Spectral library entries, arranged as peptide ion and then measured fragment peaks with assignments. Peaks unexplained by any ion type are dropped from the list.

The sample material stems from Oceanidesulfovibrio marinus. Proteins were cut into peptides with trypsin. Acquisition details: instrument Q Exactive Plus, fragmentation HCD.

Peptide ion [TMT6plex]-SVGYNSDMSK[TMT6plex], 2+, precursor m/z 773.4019
230.170 100 intact tag
289.207 11 a1
317.202 53 b1
376.275 27 y1
388.275 17 a2
398.260 5 b2-H2O
416.270 43 b2
463.307 22 y2
473.291 24 b3
594.348 82 y3
608.359 9 a4
636.354 19 b4
709.373 12 y4
750.398 16 b5
764.397 42 p-H2O++
764.893 52 p-NH3++
796.406 16 y5
837.433 5 b6
910.449 21 y6
952.456 55 b7
1073.510 10 y7
1083.496 8 b8
1130.534 35 y8
1170.532 6 b9
1229.602 15 y9
Probability correct: 99%

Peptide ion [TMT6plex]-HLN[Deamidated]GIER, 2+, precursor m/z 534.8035
110.071 33 imm H
112.087 14 imm R-NH3
158.092 21 y1-NH3
175.119 100 y1
230.170 84 intact tag
367.228 26 b1
474.267 64 y4
480.313 15 b2
589.293 17 y5
595.339 50 b3
Probability correct: 98%

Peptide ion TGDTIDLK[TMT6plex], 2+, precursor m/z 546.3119
159.076 13 b2
217.081 12 int DT
230.170 34 intact tag
274.103 24 b3
357.139 21 b4-H2O
375.150 22 b4
376.275 100 y1
489.359 45 y2
604.386 73 y3
717.470 19 y4
Probability correct: 99%

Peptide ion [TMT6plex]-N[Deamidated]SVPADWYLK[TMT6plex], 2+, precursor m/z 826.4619
136.076 63 imm Y
230.170 38 intact tag
345.197 100 b1
376.275 45 y1
432.229 12 b2
489.359 12 y2
503.303 9 a3
531.297 19 b3
699.386 11 b5
814.414 19 b6
838.501 25 y4
1121.619 19 y7
1307.719 29 y9
Probability correct: 99%

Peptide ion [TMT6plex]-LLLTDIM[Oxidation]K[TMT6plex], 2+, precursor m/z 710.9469
230.170 12 intact tag
315.259 4 a1
343.254 11 b1
376.275 6 y1
456.338 8 b2
459.312 3 y2-CH4SO
569.422 6 b3
572.396 5 y3-CH4SO
636.394 3 y3
670.475 1 b4
678.947 100 p-CH4SO++
687.422 2 y4-CH4SO
701.940 2 p-H2O++
785.497 8 b5
788.471 4 y5-CH4SO
852.475 2 y5
870.587 3 a6
898.581 2 b6
901.555 3 y6-CH4SO
965.553 1 y6
1014.641 3 y7-CH4SO
1078.637 2 y7
Probability correct: 99%